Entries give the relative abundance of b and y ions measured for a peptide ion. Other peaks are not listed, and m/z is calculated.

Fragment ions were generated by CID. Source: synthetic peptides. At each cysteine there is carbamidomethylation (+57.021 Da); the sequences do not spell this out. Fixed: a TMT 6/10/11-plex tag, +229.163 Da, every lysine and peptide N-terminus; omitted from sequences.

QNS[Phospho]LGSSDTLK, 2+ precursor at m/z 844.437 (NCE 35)
(358.229 0.150) b1 / (376.276 0.310) y1 / (472.272 0.150) b2 / (489.360 0.110) y2 /
(590.407 1.000) y3 / (705.434 0.100) y4 / (752.354 0.020) b4 / (792.466 0.170) y5 /
(809.376 0.120) b5 / (879.498 0.160) y6 / (896.408 0.010) b6 / (936.520 0.430) y7 /
(983.440 0.030) b7 / (1049.604 0.600) y8 / (1098.467 0.440) b8 / (1199.514 0.020) b9 /
(1216.602 0.060) y9 / (1312.598 0.050) b10 / (1330.645 0.050) y10

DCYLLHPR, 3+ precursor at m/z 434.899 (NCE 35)
(136.589 0.120) y2^2+ / (175.119 0.170) y1 / (205.119 0.150) y3^2+ / (261.661 0.130) y4^2+ /
(272.172 0.550) y2 / (318.203 0.060) y5^2+ / (345.197 0.090) b1 / (399.735 0.030) y6^2+ /
(409.231 0.960) y3 / (479.750 0.120) y7^2+ / (505.228 0.410) b2 / (516.263 0.210) b6^2+ /
(522.315 1.000) y4 / (564.789 0.190) b7^2+ / (635.399 0.160) y5 / (668.291 0.740) b3 /
(781.375 0.400) b4 / (894.459 0.200) b5

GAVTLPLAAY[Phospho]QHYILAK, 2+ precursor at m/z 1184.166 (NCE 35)
(358.229 0.090) b2 / (376.276 0.120) y1 / (447.313 0.100) y2 / (457.297 0.230) b3 /
(558.345 0.400) b4 / (560.397 0.170) y3 / (671.429 0.710) b5 / (672.849 0.140) y8^2+ /
(673.481 0.150) y4 / (708.368 0.010) y9^2+ / (743.886 0.010) y10^2+ / (766.397 0.070) b12^2+ /
(768.482 0.050) b6 / (800.429 0.010) y11^2+ / (836.544 0.200) y5 / (847.929 0.080) b13^2+ /
(848.955 0.090) y12^2+ / (881.566 0.250) b7 / (904.471 0.060) b14^2+ / (905.497 0.090) y13^2+ /
(952.603 0.210) b8 / (956.021 0.100) y14^2+ / (961.013 0.080) b15^2+ / (973.603 0.170) y6 /
(996.531 0.500) b16^2+ / (1005.555 0.080) y15^2+ / (1023.640 0.150) b9 / (1041.073 0.030) y16^2+ /
(1101.662 0.090) y7 / (1266.670 0.080) b10 / (1344.691 0.130) y8 / (1394.728 0.090) b11 /
(1415.729 0.210) y9 / (1486.766 0.220) y10 / (1531.787 0.070) b12 / (1599.850 0.190) y11 /
(1694.850 0.080) b13 / (1696.902 1.000) y12 / (1807.935 0.130) b14 / (1809.987 0.120) y13 /
(1911.034 0.150) y14 / (1921.019 0.100) b15 / (1992.056 0.120) b16

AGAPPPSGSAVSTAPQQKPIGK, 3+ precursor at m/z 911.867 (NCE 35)
(301.207 0.030) b1 / (358.229 0.080) b2 / (376.276 0.020) y1 / (429.266 0.350) b3 /
(433.297 0.040) y2 / (500.850 0.020) y5^2+ / (526.319 0.050) b4 / (546.381 0.020) y3 /
(564.879 0.030) y6^2+ / (623.371 0.010) b5 / (643.434 0.290) y4 / (677.435 0.430) y8^2+ /
(712.953 0.050) y9^2+ / (763.477 0.070) y10^2+ / (806.993 0.120) y11^2+ / (807.456 0.020) b7 /
(856.527 0.060) y12^2+ / (864.478 0.020) b8 / (892.046 0.030) y13^2+ / (935.562 0.030) y14^2+ /
(951.510 0.040) b9 / (964.073 0.040) y15^2+ / (1000.692 0.060) y5 / (1007.589 0.010) y16^2+ /
(1022.547 0.050) b10 / (1046.084 0.320) b18^2+ / (1056.115 0.120) y17^2+ / (1104.641 0.180) y18^2+ /
(1121.615 0.060) b11 / (1128.750 0.020) y6 / (1151.152 0.030) b20^2+ / (1153.168 1.000) y19^2+ /
(1179.663 0.030) b21^2+ / (1188.686 0.040) y20^2+ / (1208.647 0.050) b12 / (1217.197 0.080) y21^2+ /
(1309.695 0.030) b13 / (1353.862 0.290) y8 / (1380.732 0.110) b14 / (1424.899 0.040) y9 /
(1605.843 0.010) b16 / (1612.979 0.030) y11

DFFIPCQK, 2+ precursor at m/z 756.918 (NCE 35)
(345.197 0.230) b1 / (376.276 0.090) y1 / (492.266 0.170) b2 / (504.334 0.090) y2 /
(639.334 1.000) b3 / (664.365 0.090) y3 / (761.418 0.330) y4 / (874.502 0.170) y5 /
(1009.501 0.020) b6 / (1021.570 0.120) y6 / (1137.560 0.020) b7 / (1168.639 0.330) y7

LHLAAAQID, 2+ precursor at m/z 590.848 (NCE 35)
(247.129 0.020) y2 / (332.721 0.030) b4^2+ / (343.254 0.010) b1 / (368.239 0.100) b5^2+ /
(375.187 0.020) y3 / (403.758 0.110) b6^2+ / (446.225 0.010) y4 / (467.787 1.000) b7^2+ /
(480.313 0.030) b2 / (517.262 0.040) y5 / (524.329 0.560) b8^2+ / (664.434 0.060) b4 /
(735.471 0.060) b5 / (806.509 0.090) b6 / (838.442 0.010) y8 / (934.567 0.050) b7

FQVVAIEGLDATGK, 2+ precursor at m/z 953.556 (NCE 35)
(376.276 0.410) y1 / (377.239 0.210) b1 / (433.297 0.210) y2 / (505.297 0.580) b2 /
(534.345 0.160) y3 / (602.343 0.060) y10^2+ / (604.366 0.690) b3 / (605.382 1.000) y4 /
(651.877 0.050) y11^2+ / (701.411 0.050) y12^2+ / (703.434 0.740) b4 / (720.409 0.310) y5 /
(774.471 0.820) b5 / (833.493 0.120) y6 / (887.555 0.610) b6 / (890.514 0.810) y7 /
(1016.598 0.650) b7 / (1019.557 0.610) y8 / (1073.619 0.160) b8 / (1132.641 0.440) y9 /
(1186.703 0.160) b9 / (1203.678 0.740) y10 / (1301.730 0.760) b10 / (1302.747 0.900) y11 /
(1372.767 0.100) b11 / (1401.815 0.210) y12 / (1473.815 0.080) b12 / (1529.874 0.150) y13 /
(1530.837 0.270) b13

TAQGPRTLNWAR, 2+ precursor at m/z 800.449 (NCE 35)
(246.156 0.030) y2 / (331.218 0.151) b1 / (402.255 0.151) b2 / (432.235 0.121) y3 /
(471.272 0.030) b7^2+ / (527.814 0.030) b8^2+ / (530.314 0.364) b3 / (535.796 0.121) y9^2+ /
(546.278 0.121) y4 / (584.835 0.273) b9^2+ / (587.335 0.242) b4 / (599.826 0.182) y10^2+ /
(635.344 0.151) y11^2+ / (659.362 0.151) y5 / (677.875 0.303) b10^2+ / (684.388 0.030) b5 /
(713.394 0.636) b11^2+ / (760.410 0.576) y6 / (840.489 0.121) b6 / (941.537 0.061) b7 /
(1013.564 0.061) y8 / (1054.621 0.151) b8 / (1070.585 0.121) y9 / (1168.664 0.182) b9 /
(1198.644 0.061) y10 / (1269.681 0.061) y11 / (1354.743 0.121) b10 / (1425.780 1.000) b11

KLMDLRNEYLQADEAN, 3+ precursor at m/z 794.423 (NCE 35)
(416.280 0.028) b3^2+ / (448.167 0.028) y4 / (473.793 0.861) b4^2+ / (519.205 0.028) y5 /
(530.335 0.028) b5^2+ / (587.428 0.083) b1 / (608.386 0.056) b6^2+ / (647.263 0.056) y6 /
(665.407 0.056) b7^2+ / (700.512 0.056) b2 / (729.929 0.250) b8^2+ / (760.347 0.028) y7 /
(811.460 0.361) b9^2+ / (868.003 0.666) b10^2+ / (923.411 0.083) y8 / (932.032 1.000) b11^2+ /
(946.580 0.278) b4 / (967.550 0.527) b12^2+ / (1025.064 0.722) b13^2+ / (1089.585 0.722) b14^2+ /
(1125.104 0.583) b15^2+ / (1435.681 0.111) y12

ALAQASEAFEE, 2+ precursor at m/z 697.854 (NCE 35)
(277.103 0.348) y2 / (301.207 0.033) b1 / (414.291 0.065) b2 / (424.171 0.185) y3 /
(485.328 0.152) b3 / (495.209 0.185) y4 / (613.387 0.152) b4 / (624.251 1.000) y5 /
(684.424 0.250) b5 / (711.283 0.054) y6 / (771.456 0.163) b6 / (782.320 0.076) y7 /
(900.499 0.468) b7 / (910.379 0.054) y8 / (971.536 0.793) b8 / (981.416 0.033) y9 /
(1094.500 0.011) y10 / (1118.604 0.631) b9 / (1247.647 0.022) b10

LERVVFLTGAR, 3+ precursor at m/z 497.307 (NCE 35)
(175.119 0.154) y1 / (303.178 0.077) y3 / (314.703 0.423) b3^2+ / (343.254 0.115) b1 /
(364.237 0.077) b4^2+ / (404.225 0.372) y4 / (413.771 0.077) b5^2+ / (472.297 0.295) b2 /
(487.305 0.218) b6^2+ / (509.811 0.397) y9^2+ / (517.309 0.321) y5 / (543.847 0.167) b7^2+ /
(574.333 0.064) y10^2+ / (594.371 0.244) b8^2+ / (622.882 0.641) b9^2+ / (628.398 0.026) b3 /
(658.400 1.000) b10^2+ / (664.378 0.513) y6 / (763.446 0.192) y7 / (826.535 0.013) b5 /
(862.515 0.179) y8 / (973.603 0.026) b6 / (1086.687 0.013) b7

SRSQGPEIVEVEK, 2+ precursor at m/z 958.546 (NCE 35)
(317.202 0.036) b1 / (376.276 0.655) y1 / (473.303 0.146) b2 / (486.259 0.127) b7^2+ /
(505.318 0.436) y2 / (542.801 0.091) b8^2+ / (560.335 0.091) b3 / (586.342 0.018) y8^2+ /
(592.335 0.091) b9^2+ / (604.387 0.873) y3 / (656.857 0.436) b10^2+ / (688.394 0.200) b4 /
(706.391 0.182) b11^2+ / (733.429 0.563) y4 / (745.415 0.146) b5 / (770.912 0.382) b12^2+ /
(800.449 0.182) y12^2+ / (832.498 0.527) y5 / (842.468 0.109) b6 / (945.582 0.436) y6 /
(971.511 0.709) b7 / (1074.624 0.036) y7 / (1084.595 0.273) b8 / (1171.677 0.309) y8 /
(1183.663 0.436) b9 / (1228.699 0.364) y9 / (1312.706 1.000) b10 / (1356.757 0.055) y10 /
(1411.774 0.309) b11 / (1443.789 0.309) y11 / (1540.817 0.800) b12

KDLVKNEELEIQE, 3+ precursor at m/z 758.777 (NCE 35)
(276.119 0.029) y2 / (351.731 0.145) b2^2+ / (457.807 0.029) b4^2+ / (587.428 0.029) b1 /
(631.330 0.029) y5 / (636.436 0.072) b5^2+ / (693.458 0.072) b6^2+ / (702.455 0.029) b2 /
(822.500 0.232) b8^2+ / (879.042 0.246) b9^2+ / (914.608 0.014) b4 / (943.564 1.000) b10^2+ /
(1000.106 0.797) b11^2+ / (1064.135 0.087) b12^2+ / (1360.716 0.014) y9 / (1572.868 0.029) y11